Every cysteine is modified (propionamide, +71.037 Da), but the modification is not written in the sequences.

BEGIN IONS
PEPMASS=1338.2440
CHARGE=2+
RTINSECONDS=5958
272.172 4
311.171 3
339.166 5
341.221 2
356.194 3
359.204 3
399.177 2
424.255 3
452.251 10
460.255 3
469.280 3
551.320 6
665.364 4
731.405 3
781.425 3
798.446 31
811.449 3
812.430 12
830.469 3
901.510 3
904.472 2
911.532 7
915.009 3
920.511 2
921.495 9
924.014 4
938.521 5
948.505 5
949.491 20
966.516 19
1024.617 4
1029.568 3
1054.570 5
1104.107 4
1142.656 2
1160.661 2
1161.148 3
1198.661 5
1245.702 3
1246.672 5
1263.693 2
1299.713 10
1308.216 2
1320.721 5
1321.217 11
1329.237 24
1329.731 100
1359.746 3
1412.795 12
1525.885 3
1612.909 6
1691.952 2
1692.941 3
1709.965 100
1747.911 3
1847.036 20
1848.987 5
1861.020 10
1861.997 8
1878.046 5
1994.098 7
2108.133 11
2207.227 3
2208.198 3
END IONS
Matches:
* QGGLLVNFHPSILTCLLPQLTSPR [0.99]
PTMs: only the fixed ones
Share of listed intensity explained: 88%
Peaks accounted for: y2 +PR = 272.172 | y3 +S = 359.204 | y4 +T = 460.255 | y7 +PQL = 798.446 | y8 +L = 911.532 | y9 +L = 1024.617 | y10 +C = 1198.661 | y11 +T = 1299.713 | y12 +L = 1412.795 | y13 +I = 1525.885 | y14 +S = 1612.909 | y15 +P = 1709.965 | y16 +H = 1847.036 | y16^2+ = 924.014 | y17 +F = 1994.098 | y18 +N = 2108.133 | y18^2+ = 1054.570 | y19 +V = 2207.227 | y19^2+ = 1104.107 | y20^2+ +L = 1160.661 | y22^2+ +GL = 1245.702 | b4 = 356.194 | b5 +L = 469.280 | b9 = 966.516 | b12 +PSI = 1263.693 | b17 = 1878.046 | y7-NH3 = 781.425 | y15-H2O = 1691.952 | y15-NH3 = 1692.941 | y16-H2O^2+ = 915.009 | b4-NH3 = 339.166 | b5-NH3 = 452.251 | b6-NH3 = 551.320 | b7-NH3 = 665.364 | b8-H2O = 811.449 | b8-NH3 = 812.430 | b9-H2O = 948.505 | b9-NH3 = 949.491 | b12-NH3 = 1246.672 | b13-NH3 = 1359.746 | b16-NH3 = 1747.911 | b17-NH3 = 1861.020 | a9 = 938.521 | p-H2O^2+ = 1329.237 | p-NH3^2+ = 1329.731 | int GGLL = 341.221 | int NFH = 399.177

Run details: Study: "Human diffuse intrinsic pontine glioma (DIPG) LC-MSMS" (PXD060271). Biological source: Homo sapiens. Protease: trypsin. Fragment spectra were generated by HCD and measured on Q Exactive HF.